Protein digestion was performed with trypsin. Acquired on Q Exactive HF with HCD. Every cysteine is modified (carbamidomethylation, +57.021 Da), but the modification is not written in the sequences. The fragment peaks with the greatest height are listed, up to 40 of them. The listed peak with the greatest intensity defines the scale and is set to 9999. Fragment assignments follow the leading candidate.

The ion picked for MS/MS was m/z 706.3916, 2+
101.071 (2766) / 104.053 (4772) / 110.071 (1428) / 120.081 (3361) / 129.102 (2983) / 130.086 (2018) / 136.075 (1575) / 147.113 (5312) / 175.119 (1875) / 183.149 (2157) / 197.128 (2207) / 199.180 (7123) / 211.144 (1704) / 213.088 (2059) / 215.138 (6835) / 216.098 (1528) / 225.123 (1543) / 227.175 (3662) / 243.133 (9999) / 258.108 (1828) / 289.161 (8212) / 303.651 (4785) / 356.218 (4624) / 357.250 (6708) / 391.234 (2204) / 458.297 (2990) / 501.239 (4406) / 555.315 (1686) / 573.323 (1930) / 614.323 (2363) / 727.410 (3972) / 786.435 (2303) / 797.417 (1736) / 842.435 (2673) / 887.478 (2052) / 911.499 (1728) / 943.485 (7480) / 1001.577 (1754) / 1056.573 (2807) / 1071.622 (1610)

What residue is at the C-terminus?
R (arginine).

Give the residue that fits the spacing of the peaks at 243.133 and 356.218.
The two peaks differ by 113.085; this matches leucine or isoleucine (L/I), residue mass 113.084.

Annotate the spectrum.
m/z 175.119: y1
m/z 289.161: y2
m/z 501.239: y4
m/z 614.323: y5
m/z 727.410: y6
m/z 842.435: y7
m/z 943.485: y8
m/z 1056.573: y9
m/z 243.133: b2
m/z 356.218: b3
m/z 225.123: b2-H2O
m/z 215.138: a2
m/z 183.149: int LP-CO
m/z 199.180: int LL-CO
m/z 211.144: int LP
m/z 213.088: int PD
m/z 227.175: int LL

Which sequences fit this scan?
ELLITDLLPDNR (confident, 99%)

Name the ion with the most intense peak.
m/z: 243.133 | Ion: b2 | Description: the first 2 residues (EL), charge 1+

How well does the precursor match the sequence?
The calculated value is m/z 706.3932, and the resulting error is -2.3 ppm.

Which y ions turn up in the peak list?
y1, y2, y4, y5, y6, y7, y8 and y9.

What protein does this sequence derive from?
CCAAT/enhancer-binding protein zeta (CEBPZ, Q03701, Homo sapiens), residues 291 to 302.